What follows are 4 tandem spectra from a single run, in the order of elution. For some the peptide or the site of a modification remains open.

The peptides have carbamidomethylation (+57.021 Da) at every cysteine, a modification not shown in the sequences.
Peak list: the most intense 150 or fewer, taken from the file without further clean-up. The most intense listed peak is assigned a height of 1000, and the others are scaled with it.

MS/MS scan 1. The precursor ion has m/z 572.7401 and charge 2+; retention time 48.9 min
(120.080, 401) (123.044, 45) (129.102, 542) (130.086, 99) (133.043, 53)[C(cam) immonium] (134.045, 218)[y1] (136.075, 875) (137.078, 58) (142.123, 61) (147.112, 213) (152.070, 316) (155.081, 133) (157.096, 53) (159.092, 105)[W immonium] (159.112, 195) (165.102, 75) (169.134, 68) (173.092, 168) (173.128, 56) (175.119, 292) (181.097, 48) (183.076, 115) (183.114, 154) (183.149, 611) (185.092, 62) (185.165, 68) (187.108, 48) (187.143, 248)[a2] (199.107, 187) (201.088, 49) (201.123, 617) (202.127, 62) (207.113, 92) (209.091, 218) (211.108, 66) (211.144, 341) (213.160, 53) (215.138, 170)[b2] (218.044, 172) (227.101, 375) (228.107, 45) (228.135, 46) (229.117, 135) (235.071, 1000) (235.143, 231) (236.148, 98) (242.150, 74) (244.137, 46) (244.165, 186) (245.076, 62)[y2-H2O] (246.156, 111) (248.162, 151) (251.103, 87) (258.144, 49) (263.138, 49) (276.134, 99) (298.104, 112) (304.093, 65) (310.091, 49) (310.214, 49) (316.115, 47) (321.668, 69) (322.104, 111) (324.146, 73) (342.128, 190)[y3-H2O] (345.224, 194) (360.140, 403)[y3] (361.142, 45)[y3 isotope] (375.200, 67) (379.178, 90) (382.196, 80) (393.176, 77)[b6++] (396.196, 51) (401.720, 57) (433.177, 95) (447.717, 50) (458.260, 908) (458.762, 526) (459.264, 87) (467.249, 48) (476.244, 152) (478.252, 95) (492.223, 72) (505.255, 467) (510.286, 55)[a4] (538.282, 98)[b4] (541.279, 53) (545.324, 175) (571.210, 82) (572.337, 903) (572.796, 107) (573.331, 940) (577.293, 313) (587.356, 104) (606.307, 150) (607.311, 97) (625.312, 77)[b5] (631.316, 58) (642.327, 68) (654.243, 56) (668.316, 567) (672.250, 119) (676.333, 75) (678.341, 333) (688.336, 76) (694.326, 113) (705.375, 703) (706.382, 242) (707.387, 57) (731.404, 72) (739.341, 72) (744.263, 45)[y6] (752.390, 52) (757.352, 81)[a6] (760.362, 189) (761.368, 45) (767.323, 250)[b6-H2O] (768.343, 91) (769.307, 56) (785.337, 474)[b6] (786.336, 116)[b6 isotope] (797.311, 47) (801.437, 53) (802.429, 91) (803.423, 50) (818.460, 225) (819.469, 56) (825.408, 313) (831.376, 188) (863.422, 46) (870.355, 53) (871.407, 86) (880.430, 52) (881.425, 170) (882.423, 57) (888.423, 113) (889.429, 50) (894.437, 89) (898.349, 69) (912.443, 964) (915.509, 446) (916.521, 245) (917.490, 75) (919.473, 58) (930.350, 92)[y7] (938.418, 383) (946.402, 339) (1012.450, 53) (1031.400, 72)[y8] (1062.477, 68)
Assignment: LTWHSCPED, moderate
Observed mass: 1143.466 Da

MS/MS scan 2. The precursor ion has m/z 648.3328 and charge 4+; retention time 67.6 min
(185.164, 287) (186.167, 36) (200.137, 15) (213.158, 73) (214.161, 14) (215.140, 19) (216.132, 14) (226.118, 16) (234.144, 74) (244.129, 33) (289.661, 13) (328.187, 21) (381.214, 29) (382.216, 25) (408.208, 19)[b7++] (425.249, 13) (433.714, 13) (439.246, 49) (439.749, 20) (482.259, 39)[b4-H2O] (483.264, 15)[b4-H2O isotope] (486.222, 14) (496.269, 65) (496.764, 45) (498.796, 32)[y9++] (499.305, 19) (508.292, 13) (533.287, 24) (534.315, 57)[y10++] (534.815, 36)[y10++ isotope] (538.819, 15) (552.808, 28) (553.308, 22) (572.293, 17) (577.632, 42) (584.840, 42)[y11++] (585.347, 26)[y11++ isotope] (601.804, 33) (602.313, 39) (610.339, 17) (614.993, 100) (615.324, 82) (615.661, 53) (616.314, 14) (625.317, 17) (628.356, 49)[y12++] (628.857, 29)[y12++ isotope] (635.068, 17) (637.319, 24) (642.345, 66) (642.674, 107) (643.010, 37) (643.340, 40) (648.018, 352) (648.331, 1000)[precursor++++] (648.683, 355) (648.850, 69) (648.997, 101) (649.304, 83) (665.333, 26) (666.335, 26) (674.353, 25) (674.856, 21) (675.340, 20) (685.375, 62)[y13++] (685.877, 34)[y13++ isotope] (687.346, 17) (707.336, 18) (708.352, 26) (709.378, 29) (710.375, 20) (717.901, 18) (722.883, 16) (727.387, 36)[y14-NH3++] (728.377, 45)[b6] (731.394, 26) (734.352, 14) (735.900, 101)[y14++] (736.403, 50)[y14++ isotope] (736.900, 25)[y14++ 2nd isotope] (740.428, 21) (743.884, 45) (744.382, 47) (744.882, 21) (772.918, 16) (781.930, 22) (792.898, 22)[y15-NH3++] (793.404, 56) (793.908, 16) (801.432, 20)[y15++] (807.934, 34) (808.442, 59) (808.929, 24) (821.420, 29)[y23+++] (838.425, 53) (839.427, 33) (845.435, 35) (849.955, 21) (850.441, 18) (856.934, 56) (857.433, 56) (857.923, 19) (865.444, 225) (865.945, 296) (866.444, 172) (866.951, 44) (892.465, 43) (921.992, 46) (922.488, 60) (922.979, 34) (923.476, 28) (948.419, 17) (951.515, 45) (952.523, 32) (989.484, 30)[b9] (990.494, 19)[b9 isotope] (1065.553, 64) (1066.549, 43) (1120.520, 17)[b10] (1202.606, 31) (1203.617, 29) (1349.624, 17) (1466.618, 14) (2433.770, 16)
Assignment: KLEEDISSSMTNSTAASRPPVTLR, high
Mass error: -1.8 ppm
Explained intensity: 27%
Observed mass: 2589.302 Da
Cleavage: one end was not made by the enzyme

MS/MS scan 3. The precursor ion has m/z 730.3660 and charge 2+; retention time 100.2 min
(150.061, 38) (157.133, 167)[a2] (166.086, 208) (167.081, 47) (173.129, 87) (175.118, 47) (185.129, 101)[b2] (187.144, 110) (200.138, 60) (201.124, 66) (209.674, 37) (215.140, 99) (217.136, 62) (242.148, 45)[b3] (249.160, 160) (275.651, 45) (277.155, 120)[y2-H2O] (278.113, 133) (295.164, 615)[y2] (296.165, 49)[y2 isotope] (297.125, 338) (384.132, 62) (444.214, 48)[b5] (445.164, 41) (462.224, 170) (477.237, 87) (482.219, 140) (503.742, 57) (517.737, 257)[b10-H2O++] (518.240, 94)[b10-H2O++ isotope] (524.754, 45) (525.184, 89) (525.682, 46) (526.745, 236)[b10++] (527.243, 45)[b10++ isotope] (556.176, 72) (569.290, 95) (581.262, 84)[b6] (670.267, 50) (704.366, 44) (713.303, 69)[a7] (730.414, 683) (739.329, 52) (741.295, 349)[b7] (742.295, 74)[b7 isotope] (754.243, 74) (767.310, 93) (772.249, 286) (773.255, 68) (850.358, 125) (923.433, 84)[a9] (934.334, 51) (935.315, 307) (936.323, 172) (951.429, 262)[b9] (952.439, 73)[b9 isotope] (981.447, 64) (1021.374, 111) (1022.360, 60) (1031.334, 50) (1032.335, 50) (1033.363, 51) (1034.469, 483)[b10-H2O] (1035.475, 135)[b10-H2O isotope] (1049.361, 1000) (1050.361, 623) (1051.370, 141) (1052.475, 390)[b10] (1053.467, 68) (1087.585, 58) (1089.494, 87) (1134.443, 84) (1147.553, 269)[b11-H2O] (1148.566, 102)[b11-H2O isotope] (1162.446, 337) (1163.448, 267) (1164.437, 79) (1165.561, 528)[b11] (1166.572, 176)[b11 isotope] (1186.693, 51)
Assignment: ALGSDHCPITLYL, very high
Mass error: -0.2 ppm
Explained intensity: 39%
Observed mass: 1458.717 Da
Cleavage: one end was not made by the enzyme

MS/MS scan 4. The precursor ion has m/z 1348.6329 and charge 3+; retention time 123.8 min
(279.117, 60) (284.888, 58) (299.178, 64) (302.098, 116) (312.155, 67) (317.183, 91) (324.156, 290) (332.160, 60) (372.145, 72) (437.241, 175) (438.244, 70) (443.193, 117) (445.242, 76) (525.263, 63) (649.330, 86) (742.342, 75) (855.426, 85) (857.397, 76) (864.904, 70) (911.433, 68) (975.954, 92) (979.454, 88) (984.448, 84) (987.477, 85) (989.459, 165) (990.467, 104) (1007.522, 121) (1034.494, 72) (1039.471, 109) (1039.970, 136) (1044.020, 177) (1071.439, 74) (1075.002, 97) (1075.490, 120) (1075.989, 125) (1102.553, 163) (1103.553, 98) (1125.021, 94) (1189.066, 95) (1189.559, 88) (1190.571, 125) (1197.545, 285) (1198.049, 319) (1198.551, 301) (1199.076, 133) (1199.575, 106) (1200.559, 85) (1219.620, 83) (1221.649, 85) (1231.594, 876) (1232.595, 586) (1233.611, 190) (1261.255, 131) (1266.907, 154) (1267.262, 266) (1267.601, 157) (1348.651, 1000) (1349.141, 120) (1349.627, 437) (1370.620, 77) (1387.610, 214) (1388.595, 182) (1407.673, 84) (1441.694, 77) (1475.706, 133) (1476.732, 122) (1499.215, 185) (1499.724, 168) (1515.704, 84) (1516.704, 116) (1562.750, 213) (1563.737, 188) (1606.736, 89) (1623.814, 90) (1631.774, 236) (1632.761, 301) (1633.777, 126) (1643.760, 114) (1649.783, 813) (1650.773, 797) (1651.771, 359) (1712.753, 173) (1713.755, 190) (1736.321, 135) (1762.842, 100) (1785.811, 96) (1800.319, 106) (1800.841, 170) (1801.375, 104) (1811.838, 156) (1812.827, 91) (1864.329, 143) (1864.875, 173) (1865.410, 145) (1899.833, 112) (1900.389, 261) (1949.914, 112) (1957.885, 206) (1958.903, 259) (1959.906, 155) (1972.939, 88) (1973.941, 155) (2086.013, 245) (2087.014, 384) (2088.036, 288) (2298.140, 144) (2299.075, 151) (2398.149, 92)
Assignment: not identified
Observed mass: 4042.877 Da

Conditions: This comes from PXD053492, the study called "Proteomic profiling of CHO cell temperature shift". The sample comes from Cricetulus griseus. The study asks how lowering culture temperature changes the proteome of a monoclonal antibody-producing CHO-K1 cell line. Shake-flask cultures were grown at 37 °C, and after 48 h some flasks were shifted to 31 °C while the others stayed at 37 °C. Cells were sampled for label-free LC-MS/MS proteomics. Cells were lysed in RIPA buffer with sonication, then digested with trypsin by semi-automated SP3. Peptides were separated by nano C18 reversed-phase LC with a 150 min gradient and analysed by Orbitrap DDA (top 20 HCD) in positive mode. The peptides come from proteins digested with trypsin. Peptides were fragmented with HCD and the spectra were recorded on Orbitrap Eclipse.